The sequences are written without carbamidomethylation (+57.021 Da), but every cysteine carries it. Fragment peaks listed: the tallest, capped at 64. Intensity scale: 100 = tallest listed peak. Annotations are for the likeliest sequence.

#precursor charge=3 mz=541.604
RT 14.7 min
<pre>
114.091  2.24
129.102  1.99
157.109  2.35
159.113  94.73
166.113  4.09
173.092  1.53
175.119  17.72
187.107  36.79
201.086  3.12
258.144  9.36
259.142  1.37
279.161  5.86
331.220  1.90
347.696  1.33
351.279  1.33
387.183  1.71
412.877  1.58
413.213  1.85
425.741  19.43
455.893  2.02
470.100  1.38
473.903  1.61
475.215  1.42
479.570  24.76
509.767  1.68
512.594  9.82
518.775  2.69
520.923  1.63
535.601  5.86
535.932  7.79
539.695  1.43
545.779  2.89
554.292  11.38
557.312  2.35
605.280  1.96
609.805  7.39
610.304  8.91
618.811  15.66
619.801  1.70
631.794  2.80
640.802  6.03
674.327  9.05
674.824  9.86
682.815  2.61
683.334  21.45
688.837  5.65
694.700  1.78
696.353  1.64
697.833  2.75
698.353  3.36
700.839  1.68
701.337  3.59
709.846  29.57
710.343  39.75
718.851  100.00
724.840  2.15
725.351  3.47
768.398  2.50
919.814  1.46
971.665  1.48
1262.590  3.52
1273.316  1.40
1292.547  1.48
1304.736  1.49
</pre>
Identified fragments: y1 +R (175.12), y2 +R (331.22), y2(2+) (166.11), y4 +PE (557.31), y4(2+) (279.16), y6(2+) +RH (425.74), y8(2+) +AD (518.78), y9(2+) +A (554.29), y10(2+) +E (618.81), y11(2+) +E (683.33), y11(3+) (455.89), y12(2+) +A (718.85), y12(3+) (479.57), y13(3+) +V (512.59), b2 +SV (187.11), b3 +A (258.14), b4 +E (387.18), b13(2+) (724.84), y1-H2O (157.11), y8-H2O(2+) (509.77), y9-NH3(2+) (545.78), y10-H2O(2+) (609.81), y10-NH3(2+) (610.30), y11-H2O(2+) (674.33), y11-NH3(2+) (674.82), y12-H2O(2+) (709.85), y12-NH3(2+) (710.34), a2 (159.11), parent-H2O(3+) (535.60), parent-NH3(3+) (535.93), AE-CO internal (173.09), AE internal (201.09)
Match: SVAEEAADRHPERR
Certainty: confident
Other possibilities: n/a
Formula: C65H107N25O24 | Calculated monoisotopic mass: 1621.7921 Da | Backbone bonds with an ion: 10 of 13

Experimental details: Species sampled: Homo sapiens. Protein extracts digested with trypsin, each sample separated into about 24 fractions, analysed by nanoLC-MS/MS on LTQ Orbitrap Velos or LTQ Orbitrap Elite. These are HCD spectra.